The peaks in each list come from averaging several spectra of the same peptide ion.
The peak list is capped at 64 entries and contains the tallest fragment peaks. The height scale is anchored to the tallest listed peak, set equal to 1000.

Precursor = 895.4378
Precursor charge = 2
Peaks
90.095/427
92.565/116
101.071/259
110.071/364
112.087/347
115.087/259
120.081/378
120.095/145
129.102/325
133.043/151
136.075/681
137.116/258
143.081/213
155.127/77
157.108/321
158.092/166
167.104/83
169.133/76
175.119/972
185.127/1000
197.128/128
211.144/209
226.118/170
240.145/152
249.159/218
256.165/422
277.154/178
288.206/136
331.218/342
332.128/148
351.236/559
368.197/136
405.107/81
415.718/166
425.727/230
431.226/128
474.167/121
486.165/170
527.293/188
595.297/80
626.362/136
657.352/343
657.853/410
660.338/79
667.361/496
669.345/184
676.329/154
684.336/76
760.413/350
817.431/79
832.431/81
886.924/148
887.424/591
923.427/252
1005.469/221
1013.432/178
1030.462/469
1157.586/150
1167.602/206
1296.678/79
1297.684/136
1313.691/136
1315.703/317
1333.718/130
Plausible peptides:
1) RQLEVC(cam)EDICQQIR (confidence 90%)
Intensity explained: 24% | From protein: Phospho-2-dehydro-3-deoxyheptonate aldolase, Trp-sensitive (aroH, P00887) | Position in protein: 276-289
Identified fragments: {"y1": 175.119, "b8": 1030.462, "y6": 760.413, "imm(R-NH3)": 112.087, "y1-H2O": 157.108, "imm(Q)": 101.071, "b4": 527.293, "b8-NH3": 1013.432, "y1-NH3": 158.092, "imm(C(cam))": 133.043, "parent-NH3^2+": 886.924, "b5": 626.362, "y2": 288.206}

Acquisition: Origin (species): Escherichia coli. Fragmentation: HCD.